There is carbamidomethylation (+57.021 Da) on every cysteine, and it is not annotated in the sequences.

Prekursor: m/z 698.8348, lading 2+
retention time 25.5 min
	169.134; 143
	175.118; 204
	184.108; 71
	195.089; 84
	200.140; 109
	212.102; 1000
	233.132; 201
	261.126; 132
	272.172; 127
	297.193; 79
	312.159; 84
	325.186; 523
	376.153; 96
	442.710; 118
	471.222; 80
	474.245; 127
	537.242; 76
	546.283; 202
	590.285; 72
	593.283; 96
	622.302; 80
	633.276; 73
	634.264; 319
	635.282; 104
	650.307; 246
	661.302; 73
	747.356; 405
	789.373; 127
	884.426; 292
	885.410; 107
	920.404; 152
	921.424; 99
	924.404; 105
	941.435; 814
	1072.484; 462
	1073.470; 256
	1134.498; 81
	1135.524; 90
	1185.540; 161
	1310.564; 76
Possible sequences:
1. PNLMGHLCGNQR (prob. 99%)
Formula: C56H93N21O17S2; Calculated mass: 1395.6500 Da; Matched intensity: 67%; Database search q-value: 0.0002; Protein's organism: Homo sapiens; Cleavage: one end was not made by the enzyme
Assigned peaks: 175.12: y1 | 184.11: a2 | 212.10: b2 | 297.19: a3 | 325.19: b3 | 442.71: y7^2 | 471.22: y8^2 | 474.25: y4 | 593.28: y10^2 | 633.28: b6-NH3 | 634.26: y5 | 650.31: b6 | 747.36: y6 | 884.43: y7 | 924.40: y8-NH3 | 941.44: y8 | 1072.48: y9 | 1185.54: y10

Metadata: Taxonomy: Homo sapiens. Recorded for this sample: material: seminal plasma; clinical group: healthy normozoospermic fertile. Digestion: trypsin. The experiment used Q Exactive HF as its mass spectrometer.